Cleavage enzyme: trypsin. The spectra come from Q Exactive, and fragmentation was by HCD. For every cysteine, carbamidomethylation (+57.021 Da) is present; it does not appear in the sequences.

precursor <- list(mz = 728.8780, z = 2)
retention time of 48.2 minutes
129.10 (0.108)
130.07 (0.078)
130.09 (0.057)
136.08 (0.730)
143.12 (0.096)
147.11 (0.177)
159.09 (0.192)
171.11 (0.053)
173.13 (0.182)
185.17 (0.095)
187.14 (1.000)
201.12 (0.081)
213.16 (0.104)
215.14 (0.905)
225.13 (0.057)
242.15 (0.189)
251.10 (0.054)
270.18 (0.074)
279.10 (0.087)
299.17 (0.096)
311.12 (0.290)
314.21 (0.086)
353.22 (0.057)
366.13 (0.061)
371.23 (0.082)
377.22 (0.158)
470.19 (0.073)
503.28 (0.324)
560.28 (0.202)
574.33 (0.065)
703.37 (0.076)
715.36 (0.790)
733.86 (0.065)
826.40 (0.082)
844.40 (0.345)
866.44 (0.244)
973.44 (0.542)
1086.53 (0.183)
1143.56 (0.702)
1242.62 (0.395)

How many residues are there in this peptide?
14 amino acid residues.

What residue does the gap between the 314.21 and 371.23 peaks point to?
It works out to 57.02, which fits glycine (G) (residue mass 57.02).

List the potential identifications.
* TIVGLEEPDAGEVK (99%)

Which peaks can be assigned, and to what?
* 129.10 = y1-H2O
* 130.09 = y1-NH3
* 143.12 = int GL-CO
* 147.11 = y1
* 171.11 = int GL
* 185.17 = int IV-CO
* 187.14 = a2
* 213.16 = int IV
* 215.14 = b2
* 270.18 = int IVG
* 314.21 = b3
* 353.22 = b4-H2O
* 371.23 = b4
* 470.19 = int PDAGE
* 503.28 = y5
* 715.36 = y7
* 826.40 = y8-H2O
* 844.40 = y8
* 973.44 = y9
* 1086.53 = y10
* 1143.56 = y11
* 1242.62 = y12

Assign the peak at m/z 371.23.
At m/z 371.23 the ion is b4, which denotes the first 4 residues (TIVG), charge 1+.